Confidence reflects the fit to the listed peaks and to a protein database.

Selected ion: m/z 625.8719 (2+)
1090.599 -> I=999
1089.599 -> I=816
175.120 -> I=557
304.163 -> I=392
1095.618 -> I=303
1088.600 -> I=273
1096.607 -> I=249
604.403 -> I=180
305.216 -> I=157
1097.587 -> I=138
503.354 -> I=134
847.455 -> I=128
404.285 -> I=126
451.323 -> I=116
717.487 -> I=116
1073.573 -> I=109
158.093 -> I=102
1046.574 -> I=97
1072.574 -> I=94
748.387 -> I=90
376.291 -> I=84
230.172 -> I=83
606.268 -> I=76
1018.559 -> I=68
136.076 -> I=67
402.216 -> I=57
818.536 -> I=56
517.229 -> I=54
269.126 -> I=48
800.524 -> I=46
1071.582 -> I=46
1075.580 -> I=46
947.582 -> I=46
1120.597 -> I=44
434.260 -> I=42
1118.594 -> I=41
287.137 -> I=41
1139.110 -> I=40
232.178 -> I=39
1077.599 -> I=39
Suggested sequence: (+304.21)-VVTLTEER
Posterior probability: 99%
Lower-ranked matches: n/a
Modified residues: a TMTpro tag on the N-terminus; Molecular formula: C48[13C]7H96N12[15N]2O18; Calculated monoisotopic mass: 1249.7203 Da; Error: +7.2 ppm; Matched intensity: 37%; Source protein: Cytochrome c oxidase subunit 4 isoform 2, mitochondrial (Cox4i2, Q91W29); Species: Mus musculus; Observed mass: 1249.729 Da
Ions assigned:
1090.599 -> I=999 (?)
1089.599 -> I=816 (?)
175.120 -> I=557 (y1)
304.163 -> I=392 (y2)
1095.618 -> I=303 (?)
1088.600 -> I=273 (?)
1096.607 -> I=249 (?)
604.403 -> I=180 (b3)
305.216 -> I=157 (whole tag)
1097.587 -> I=138 (?)
503.354 -> I=134 (b2)
847.455 -> I=128 (y7)
404.285 -> I=126 (b1)
451.323 -> I=116 (?)
717.487 -> I=116 (b4)
1073.573 -> I=109 (?)
158.093 -> I=102 (y1-NH3)
1046.574 -> I=97 (?)
1072.574 -> I=94 (?)
748.387 -> I=90 (y6)
376.291 -> I=84 (a1)
230.172 -> I=83 (?)
606.268 -> I=76 (?)
1018.559 -> I=68 (?)
136.076 -> I=67 (?)
402.216 -> I=57 (?)
818.536 -> I=56 (b5)
517.229 -> I=54 (y4-NH3)
269.126 -> I=48 (?)
800.524 -> I=46 (b5-H2O)
1071.582 -> I=46 (?)
1075.580 -> I=46 (?)
947.582 -> I=46 (b6)
1120.597 -> I=44 (?)
434.260 -> I=42 (?)
1118.594 -> I=41 (?)
287.137 -> I=41 (y2-NH3)
1139.110 -> I=40 (?)
232.178 -> I=39 (?)
1077.599 -> I=39 (?)

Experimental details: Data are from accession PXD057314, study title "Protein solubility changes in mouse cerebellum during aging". Organism: Mus musculus. The study examines how protein solubility in mouse cerebellum changes with age, profiling soluble and insoluble (insolubilome) tissue fractions. Samples were pooled in one 18-plex TMT set, and each run is one basic pH reverse phase fraction of that pooled mix. Enzyme: trypsin. The spectra come from Orbitrap Exploris 480, and fragmentation was by HCD.